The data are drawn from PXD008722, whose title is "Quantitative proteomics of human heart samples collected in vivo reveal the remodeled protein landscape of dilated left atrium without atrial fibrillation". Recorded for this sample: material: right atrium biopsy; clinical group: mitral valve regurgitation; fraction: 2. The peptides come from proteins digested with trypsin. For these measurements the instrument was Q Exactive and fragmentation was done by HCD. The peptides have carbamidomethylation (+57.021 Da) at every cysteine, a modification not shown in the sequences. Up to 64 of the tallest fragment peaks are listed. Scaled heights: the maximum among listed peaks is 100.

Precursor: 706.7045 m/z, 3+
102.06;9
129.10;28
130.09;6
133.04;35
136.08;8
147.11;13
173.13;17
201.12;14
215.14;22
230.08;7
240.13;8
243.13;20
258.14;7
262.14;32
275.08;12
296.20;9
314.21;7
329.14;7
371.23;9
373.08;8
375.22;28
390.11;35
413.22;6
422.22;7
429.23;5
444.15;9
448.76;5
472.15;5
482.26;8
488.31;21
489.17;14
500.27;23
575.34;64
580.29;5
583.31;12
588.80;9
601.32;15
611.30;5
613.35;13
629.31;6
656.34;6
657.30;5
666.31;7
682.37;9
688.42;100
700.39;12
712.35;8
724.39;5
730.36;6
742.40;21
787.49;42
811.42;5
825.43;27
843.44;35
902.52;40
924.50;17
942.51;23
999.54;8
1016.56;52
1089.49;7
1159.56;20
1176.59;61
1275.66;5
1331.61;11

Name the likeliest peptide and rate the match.
1. IEKELETVCNDVLSLLDK - 99%

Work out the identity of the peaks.
y(1) = 147.11, y(2) = 262.14, y(3) = 375.22, y(4) = 488.31, y(5) = 575.34, y(6) = 688.42, y(7) = 787.49, y(8) = 902.52, y(9) = 1016.56, y(10) = 1176.59, y(10)^2 = 588.80, y(11) = 1275.66, b(2) = 243.13, b(3) = 371.23, b(4) = 500.27, b(5) = 613.35, b(6) = 742.40, b(7) = 843.44, b(7)^2 = 422.22, b(8) = 942.51, b(11) = 1331.61, b(11)^2 = 666.31, y(1)-H2O = 129.10, y(1)-NH3 = 130.09, y(9)-NH3 = 999.54, y(10)-NH3 = 1159.56, y(10)-NH3^2 = 580.29, b(4)-H2O = 482.26, b(6)-H2O = 724.39, b(7)-H2O = 825.43, b(7)-H2O^2 = 413.22, b(8)-H2O = 924.50, b(11)-H2O^2 = 657.30, a(2) = 215.14, internal TV-CO = 173.13, internal TV = 201.12, internal ND = 230.08, internal EK-H2O = 240.13, internal EK = 258.14, internal CN = 275.08, internal LSL-H2O = 296.20, internal LSL = 314.21, internal NDV = 329.14, internal CND = 390.11, internal SLLD = 429.23, internal VCND = 489.17, immonium E = 102.06, immonium C(cam) = 133.04

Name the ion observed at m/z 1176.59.
Ion: y(10). m/z: 1176.59. Corresponds to the last 10 residues (CNDVLSLLDK), charge 1+.

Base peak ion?
The peak at m/z 688.42 comes from y(6), that is, the last 6 residues (LSLLDK), charge 1+.